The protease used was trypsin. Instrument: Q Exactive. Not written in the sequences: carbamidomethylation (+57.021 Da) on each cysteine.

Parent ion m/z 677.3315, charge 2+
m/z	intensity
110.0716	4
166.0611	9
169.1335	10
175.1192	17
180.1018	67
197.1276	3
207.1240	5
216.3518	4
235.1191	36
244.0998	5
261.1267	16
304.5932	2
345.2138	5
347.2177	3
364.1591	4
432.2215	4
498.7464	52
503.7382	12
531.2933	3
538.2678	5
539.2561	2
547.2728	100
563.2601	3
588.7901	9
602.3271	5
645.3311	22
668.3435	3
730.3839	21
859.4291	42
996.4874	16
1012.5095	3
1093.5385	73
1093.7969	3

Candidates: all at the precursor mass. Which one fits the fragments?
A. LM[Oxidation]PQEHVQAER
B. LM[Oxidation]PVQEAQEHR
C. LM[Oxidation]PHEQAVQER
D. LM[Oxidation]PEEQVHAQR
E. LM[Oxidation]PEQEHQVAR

LM[Oxidation]PHEQAVQER, listed as C. Per candidate, the matched b and y ions number 7 for A, 6 for B, 11 for C, 6 for D and 6 for E.

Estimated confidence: very high
Ions assigned:
y9++ 547.2728
y9 1093.5385
y8++ 498.7464
y7 859.4291
internal PH 235.1191
precursor-CH4SO++ 645.3311
y6 730.3839
y1 175.1192
y8 996.4874
b2 261.1267
y9-H2O++ 538.2678
y5 602.3271
internal PH-CO 207.1240
y3 432.2215
imm(H) 110.0716
internal PHE 364.1591
internal PHEQA 563.2601
b2-CH4SO 197.1276
y4 531.2933